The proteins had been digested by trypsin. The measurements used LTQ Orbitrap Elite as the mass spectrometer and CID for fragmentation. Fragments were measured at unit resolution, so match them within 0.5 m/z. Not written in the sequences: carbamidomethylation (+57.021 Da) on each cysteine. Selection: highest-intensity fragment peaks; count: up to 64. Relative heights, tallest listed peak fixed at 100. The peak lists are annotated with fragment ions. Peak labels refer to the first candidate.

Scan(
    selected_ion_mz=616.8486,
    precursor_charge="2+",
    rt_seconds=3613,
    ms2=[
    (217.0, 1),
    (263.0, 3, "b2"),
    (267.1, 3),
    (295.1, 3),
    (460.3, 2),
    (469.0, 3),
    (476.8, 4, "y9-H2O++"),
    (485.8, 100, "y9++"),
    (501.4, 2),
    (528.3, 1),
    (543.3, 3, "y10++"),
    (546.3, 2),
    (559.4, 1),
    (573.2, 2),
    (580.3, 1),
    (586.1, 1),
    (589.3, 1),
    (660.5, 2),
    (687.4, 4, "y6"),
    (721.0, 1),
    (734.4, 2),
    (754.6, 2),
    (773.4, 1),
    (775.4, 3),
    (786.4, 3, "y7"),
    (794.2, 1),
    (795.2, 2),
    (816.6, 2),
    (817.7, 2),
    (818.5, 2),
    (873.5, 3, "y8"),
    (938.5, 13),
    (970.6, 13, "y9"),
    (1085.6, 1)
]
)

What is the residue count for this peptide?
Its length is 11 residues.

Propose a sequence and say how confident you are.
FDPSVNLSIIK
Confidence: 0.99

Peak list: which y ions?
y6, y7, y8, y9 and y10.

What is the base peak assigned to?
The peak at m/z 485.8 is the ion y9++, which here means the last 9 residues (PSVNLSIIK), charge 2+.